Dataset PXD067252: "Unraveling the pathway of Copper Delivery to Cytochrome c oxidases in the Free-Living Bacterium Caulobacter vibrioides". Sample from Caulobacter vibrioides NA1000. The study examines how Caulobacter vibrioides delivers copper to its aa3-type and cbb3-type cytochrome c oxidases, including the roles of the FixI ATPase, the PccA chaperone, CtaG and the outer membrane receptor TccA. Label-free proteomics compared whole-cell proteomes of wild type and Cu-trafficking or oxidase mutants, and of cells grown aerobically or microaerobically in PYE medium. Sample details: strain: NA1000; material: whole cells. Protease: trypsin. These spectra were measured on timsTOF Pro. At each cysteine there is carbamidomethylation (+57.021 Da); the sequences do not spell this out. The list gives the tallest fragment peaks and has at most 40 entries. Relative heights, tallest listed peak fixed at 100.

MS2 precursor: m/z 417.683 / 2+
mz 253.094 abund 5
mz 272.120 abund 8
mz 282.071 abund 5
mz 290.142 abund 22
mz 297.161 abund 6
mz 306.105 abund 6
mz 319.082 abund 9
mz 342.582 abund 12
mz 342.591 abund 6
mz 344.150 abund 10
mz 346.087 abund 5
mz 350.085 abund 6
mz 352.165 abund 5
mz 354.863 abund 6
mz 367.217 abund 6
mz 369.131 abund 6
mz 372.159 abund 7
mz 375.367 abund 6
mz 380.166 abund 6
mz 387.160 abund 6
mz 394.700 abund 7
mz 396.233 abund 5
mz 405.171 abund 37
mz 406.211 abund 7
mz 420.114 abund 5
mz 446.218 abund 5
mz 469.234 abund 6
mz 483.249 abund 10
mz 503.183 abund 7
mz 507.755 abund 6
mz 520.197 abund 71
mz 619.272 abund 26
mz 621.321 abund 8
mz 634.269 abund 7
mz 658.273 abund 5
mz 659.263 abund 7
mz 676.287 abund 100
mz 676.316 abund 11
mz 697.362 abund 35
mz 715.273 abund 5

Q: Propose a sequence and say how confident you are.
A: SAGVDDDR
Estimated confidence: 99%
Next best: none found

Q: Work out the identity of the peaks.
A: 290.142 y2+, 346.087 internal DDD, 387.160 y3-H2O+, 405.171 y3+, 520.197 y4+, 619.272 y5+, 658.273 y6-H2O+, 659.263 y6-NH3+, 676.287 y6+

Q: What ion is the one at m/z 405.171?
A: Peak m/z 405.171 -> y3+: the last 3 residues (DDR), charge 1+.

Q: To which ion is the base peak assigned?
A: At m/z 676.287: y6+, corresponding to the last 6 residues (GVDDDR), charge 1+.

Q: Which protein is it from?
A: Chemotaxis motB protein (CCNA_01644, A0A0H3C8L1), residues 250 to 257.

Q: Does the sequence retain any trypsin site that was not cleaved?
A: It has none.